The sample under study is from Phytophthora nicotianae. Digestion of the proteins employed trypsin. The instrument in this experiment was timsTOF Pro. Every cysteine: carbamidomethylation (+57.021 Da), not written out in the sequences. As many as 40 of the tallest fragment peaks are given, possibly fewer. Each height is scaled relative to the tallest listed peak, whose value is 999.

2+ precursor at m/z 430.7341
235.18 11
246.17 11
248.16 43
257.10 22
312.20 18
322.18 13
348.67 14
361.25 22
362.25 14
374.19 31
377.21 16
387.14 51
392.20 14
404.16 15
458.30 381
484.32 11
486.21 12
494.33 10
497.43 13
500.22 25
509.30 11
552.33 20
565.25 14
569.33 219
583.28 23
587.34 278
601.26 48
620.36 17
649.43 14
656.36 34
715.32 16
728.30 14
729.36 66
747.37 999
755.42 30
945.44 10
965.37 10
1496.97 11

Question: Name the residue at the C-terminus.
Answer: It is lysine (K).

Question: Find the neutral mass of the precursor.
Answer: 859.454 Da, calculated as (m/z − 1.00728) × 2.

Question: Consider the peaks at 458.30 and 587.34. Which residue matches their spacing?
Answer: The two peaks differ by 129.04; this matches glutamate (E), residue mass 129.04.

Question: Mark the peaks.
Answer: y2 +TK = 248.16 | y4 +PL = 458.30 | y5 +E = 587.34 | y6 +C = 747.37 | y6^2 = 374.19 | b4 = 500.22 | y5-18 = 569.33 | y6-18 = 729.36 | int CEP = 387.14

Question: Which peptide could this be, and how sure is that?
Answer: LCEPLTK (prob. 99%)

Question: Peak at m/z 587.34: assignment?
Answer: The annotation at m/z 587.34 is y5, which stands for the last 5 residues (EPLTK), charge 1+.

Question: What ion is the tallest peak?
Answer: At m/z 747.37 the ion is y6, which denotes the last 6 residues (CEPLTK), charge 1+.

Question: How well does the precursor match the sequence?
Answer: Theoretical m/z = 430.7309, thus error = +7.3 ppm.